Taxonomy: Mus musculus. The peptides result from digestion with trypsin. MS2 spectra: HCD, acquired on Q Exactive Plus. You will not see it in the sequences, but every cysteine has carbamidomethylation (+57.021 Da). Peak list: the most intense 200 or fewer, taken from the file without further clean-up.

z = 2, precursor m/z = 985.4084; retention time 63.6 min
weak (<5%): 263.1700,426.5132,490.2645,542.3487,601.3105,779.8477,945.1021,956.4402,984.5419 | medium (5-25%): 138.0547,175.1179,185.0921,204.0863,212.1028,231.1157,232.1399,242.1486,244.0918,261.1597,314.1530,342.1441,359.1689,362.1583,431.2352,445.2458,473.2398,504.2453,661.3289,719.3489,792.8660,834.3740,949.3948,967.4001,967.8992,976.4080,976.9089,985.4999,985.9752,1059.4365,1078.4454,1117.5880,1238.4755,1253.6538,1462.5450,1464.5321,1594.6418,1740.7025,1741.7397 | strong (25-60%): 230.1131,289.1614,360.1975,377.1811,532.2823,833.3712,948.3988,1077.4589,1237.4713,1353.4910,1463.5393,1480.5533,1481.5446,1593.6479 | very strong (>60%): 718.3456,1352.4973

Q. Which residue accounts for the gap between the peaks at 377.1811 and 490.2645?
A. Subtraction gives 113.0834, which matches the residue mass of leucine or isoleucine (L/I) (113.0841).

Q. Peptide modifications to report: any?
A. No modification to report.

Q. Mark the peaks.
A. y1 175.1179, b2-H2O 212.1028, b2 230.1131, b2 13C 231.1157, y2 232.1399, LQ internal 242.1486, QD internal 244.0918, FL internal 261.1597, y3 289.1614, b3-H2O 359.1689, y4 360.1975, b3 377.1811, y5 431.2352, b4-NH3 473.2398, b4 490.2645, FLQD internal 504.2453, y6 532.2823, y7 661.3289, y8 718.3456, y8 13C 719.3489, y9 833.3712, y9 13C 834.3740, y10 948.3988, y10 13C 949.3948, prec-H2O++ 976.4080, prec-H2O++ 13C 976.9089, y11-H2O 1059.4365, y12 1237.4713, y12 13C 1238.4755, y13 1352.4973, y13 13C 1353.4910, y14-H2O 1462.5450, y14-NH3 1463.5393, y14-NH3 13C 1464.5321, y14 1480.5533, y14 13C 1481.5446, y15 1593.6479, y15 13C 1594.6418, y16 1740.7025

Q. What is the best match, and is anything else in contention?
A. QTFLQDCEDDGETAAGGR - probable, 90%

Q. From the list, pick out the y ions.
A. y1, y2, y3, y4, y5, y6, y7, y8, y9, y10, y12, y13, y14, y15 and y16.

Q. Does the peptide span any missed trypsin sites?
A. None were missed.

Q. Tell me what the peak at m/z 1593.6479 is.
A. That peak, m/z 1593.6479, is y15: the last 15 residues (LQDCEDDGETAAGGR), charge 1+.

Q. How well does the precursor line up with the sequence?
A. Theoretical m/z = 985.4133, thus error = -4.9 ppm.